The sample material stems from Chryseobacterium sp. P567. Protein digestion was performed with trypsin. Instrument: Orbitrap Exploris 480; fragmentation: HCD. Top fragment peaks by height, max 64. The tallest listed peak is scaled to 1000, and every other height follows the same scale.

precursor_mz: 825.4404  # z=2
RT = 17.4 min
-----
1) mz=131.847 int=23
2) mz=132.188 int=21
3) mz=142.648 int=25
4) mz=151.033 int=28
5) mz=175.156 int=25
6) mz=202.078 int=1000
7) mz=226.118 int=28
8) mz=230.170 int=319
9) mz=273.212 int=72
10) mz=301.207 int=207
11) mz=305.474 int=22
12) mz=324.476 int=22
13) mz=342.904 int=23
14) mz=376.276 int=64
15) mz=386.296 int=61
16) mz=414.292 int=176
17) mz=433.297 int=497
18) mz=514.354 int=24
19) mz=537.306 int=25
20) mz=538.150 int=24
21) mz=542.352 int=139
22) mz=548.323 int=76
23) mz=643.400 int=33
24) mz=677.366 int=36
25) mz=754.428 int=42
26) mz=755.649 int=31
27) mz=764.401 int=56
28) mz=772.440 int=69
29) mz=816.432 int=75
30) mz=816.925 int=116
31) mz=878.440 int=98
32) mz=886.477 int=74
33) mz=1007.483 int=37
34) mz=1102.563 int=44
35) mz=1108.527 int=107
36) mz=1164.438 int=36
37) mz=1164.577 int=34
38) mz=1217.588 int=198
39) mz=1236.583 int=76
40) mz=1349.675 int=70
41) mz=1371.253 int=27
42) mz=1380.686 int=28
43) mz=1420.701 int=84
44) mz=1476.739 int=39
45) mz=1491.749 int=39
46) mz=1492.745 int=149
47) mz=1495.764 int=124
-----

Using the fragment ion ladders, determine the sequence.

The precursor m/z of 825.4404 at charge 2+ translates to a neutral mass of 1648.866 Da.

y ions: C-terminus first, starting mass water plus a proton (19.018):
y1 376.276: +357.258 = K(+229.16)
y2 433.297: +57.021 = G
y3 548.323: +115.026 = a gap consistent with D
y4 677.366: +129.043 = E
y5 764.401: +87.035 = S
y6 878.440: +114.039 = N
y7 1007.483: +129.043 = E
y8 1108.527: +101.044 = T
y9 1236.583: +128.056 = Q
y10 1349.675: +113.092 = L/I
The last y ion falls 300.20 short of MH+, which corresponds to A with the terminal +229.16

From a start of one proton (1.007), the b ions read from the N-terminal end:
b1 301.207: +300.200 = A with the terminal +229.16
b2 414.292: +113.085 = L/I
b3 542.352: +128.060 = Q
b4 643.400: +101.048 = T
b5 772.440: +129.040 = E
b6 886.477: +114.037 = N
b8 1102.563: +216.086 = a mass that would fit D + T, or E + S
b9 1217.588: +115.025 = a gap consistent with D
The gap from the last b ion to the whole peptide (MH+, less water) is 414.27, which corresponds to a mass that would fit G + K(+229.16)

Combined: [+229.1629]-ALQTENSE{115.025}GK[+229.1629]. These steps give only the mass of each gap. I and L are not distinguished.

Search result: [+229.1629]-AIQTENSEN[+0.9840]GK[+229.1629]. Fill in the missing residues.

N[+0.9840] weighs 115.027, for the gap of 115.025.
Calculated mass 1648.867 Da; observed 1648.866 Da.

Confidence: 0.99
Assigned peaks: {"tag ion": 230.17, "a1": 273.21, "b1": 301.21, "y1": 376.28, "a2": 386.30, "b2": 414.29, "y2": 433.30, "a3": 514.35, "b3": 542.35, "y3": 548.32, "b4": 643.40, "y4": 677.37, "b5-H2O": 754.43, "y5": 764.40, "b5": 772.44, "precursor-H2O++": 816.43, "precursor-NH3++": 816.93, "y6": 878.44, "b6": 886.48, "y7": 1007.48, "b8": 1102.56, "y8": 1108.53, "b9": 1217.59, "y9": 1236.58, "y10": 1349.68}